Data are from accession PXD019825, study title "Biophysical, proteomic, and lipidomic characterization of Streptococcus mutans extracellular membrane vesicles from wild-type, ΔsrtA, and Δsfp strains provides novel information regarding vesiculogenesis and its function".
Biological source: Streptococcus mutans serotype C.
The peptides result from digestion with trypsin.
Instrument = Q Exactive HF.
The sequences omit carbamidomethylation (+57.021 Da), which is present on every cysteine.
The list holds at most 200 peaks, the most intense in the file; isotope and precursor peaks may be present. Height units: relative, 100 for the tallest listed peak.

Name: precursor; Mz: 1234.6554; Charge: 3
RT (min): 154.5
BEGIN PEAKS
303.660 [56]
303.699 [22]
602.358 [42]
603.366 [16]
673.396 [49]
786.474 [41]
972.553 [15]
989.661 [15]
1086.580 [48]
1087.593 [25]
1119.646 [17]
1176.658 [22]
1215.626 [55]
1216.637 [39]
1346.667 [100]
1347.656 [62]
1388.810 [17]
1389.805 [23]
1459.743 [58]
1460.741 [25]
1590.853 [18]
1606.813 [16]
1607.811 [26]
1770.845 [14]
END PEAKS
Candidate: LGSPLARPIVDGLVSDQLTYFLMENGELASNLIR
P(correct): 90%
Chemical formula: C165H269N43O51S
Monoisotopic mass: 3700.9498 Da
Mass error: -1.5 ppm
Intensity explained: 80%
From protein: DNA topoisomerase 4 subunit B (parE, A0AAX1K4A9)
Position in protein: 349-382
Protein's organism: Streptococcus mutans
Precursor neutral mass: 3700.944 Da
Order not fixed by the main ion series: L1-D11, L13-V14, S15-D16, Q17-Y20, G26-E27, S30-R34
Annotated peaks: 602.358 y5; 603.366 y5 isotope; 673.396 y6; 786.474 y7; 972.553 y9; 1086.580 y10; 1087.593 y10 isotope; 1119.646 b11; 1176.658 b12; 1215.626 y11; 1216.637 y11 isotope; 1346.667 y12; 1388.810 b14; 1389.805 b14 isotope; 1459.743 y13; 1460.741 y13 isotope; 1590.853 b16; 1606.813 y14; 1607.811 y14 isotope